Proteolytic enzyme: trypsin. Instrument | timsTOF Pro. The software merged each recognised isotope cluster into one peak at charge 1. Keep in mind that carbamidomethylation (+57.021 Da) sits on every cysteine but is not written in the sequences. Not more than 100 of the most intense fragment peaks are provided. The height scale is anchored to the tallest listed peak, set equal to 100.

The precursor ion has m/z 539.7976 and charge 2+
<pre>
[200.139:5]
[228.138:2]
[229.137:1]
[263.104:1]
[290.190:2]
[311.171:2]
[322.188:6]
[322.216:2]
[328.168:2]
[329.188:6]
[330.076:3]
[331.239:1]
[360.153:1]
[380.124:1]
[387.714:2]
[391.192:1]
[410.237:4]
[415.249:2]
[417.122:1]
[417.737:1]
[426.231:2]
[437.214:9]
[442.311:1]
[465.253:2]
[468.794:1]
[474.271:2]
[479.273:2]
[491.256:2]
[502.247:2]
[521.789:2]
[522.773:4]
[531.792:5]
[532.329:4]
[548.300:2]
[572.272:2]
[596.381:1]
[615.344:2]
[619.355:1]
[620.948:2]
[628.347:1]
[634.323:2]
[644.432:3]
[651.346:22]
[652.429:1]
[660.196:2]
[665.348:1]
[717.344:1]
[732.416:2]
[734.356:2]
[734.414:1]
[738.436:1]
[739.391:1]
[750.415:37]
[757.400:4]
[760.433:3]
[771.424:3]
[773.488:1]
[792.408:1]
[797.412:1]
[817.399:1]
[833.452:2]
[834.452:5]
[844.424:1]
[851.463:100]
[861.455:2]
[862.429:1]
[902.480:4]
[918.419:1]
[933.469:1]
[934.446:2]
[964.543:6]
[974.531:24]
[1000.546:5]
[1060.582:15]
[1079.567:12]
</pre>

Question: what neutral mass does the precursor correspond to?
1077.581 Da, i.e. (m/z − 1.00728) × 2.

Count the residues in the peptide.
Length: 8 residues.

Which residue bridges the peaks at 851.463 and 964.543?
Spacing 113.080 -> leucine or isoleucine (L/I), residue mass 113.084.

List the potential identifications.
NLTVK(hib)DFR, probability 90%

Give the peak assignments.
200.14 = a2; 228.14 = b2; 263.10 = DF internal; 311.17 = b3-H2O; 322.19 = y2; 329.19 = b3; 410.24 = b4-H2O; 426.23 = y6 2+; 437.21 = y3; 474.27 = y7-NH3 2+; 634.32 = y4-NH3; 651.35 = y4; 732.42 = y5-H2O; 739.39 = b6-H2O; 750.42 = y5; 757.40 = b6; 833.45 = y6-H2O; 851.46 = y6; 964.54 = y7

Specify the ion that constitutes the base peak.
m/z 851.463 is due to y6, that is, the last 6 residues (TVKDFR), charge 1+.

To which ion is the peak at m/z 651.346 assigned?
Ion y4 is the peak at m/z 651.346: the last 4 residues (KDFR), charge 1+.

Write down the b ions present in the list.
b2, b3 and b6.